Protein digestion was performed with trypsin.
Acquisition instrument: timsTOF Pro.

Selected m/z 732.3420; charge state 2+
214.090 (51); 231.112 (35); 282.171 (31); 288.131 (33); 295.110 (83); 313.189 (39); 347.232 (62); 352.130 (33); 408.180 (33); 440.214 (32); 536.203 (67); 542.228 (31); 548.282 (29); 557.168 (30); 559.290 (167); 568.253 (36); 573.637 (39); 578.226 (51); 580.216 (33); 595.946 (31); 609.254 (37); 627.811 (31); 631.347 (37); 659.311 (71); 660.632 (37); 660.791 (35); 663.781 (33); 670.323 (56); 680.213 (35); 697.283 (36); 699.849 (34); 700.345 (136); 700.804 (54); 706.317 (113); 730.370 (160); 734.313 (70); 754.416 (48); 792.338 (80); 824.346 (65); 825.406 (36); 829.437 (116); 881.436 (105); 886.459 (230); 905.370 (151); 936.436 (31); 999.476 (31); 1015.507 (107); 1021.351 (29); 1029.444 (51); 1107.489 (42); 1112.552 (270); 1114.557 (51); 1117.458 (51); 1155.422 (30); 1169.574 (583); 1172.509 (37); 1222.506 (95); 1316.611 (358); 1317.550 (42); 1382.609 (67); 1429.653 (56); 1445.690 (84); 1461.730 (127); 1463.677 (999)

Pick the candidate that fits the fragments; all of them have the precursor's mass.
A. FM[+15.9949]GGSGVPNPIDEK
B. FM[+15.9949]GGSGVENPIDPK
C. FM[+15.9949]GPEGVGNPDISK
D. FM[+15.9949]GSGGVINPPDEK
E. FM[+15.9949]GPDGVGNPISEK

It's C: FM[+15.9949]GPEGVGNPDISK.

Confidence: 99%
Ion assignments: y7 at 730.370; y8 at 829.437; y9 at 886.459; y10 at 1015.507; y11 at 1112.552; y12 at 1169.574; y13 at 1316.611; b2 at 295.110; b3 at 352.130; b5 at 578.226; b7 at 734.313; b9 at 905.370; b11 at 1117.458; b2-CH4SO at 231.112; b3-CH4SO at 288.131; a7 at 706.317; p-CH4SO++ at 700.345; p at 1463.677; internal NPDI at 440.214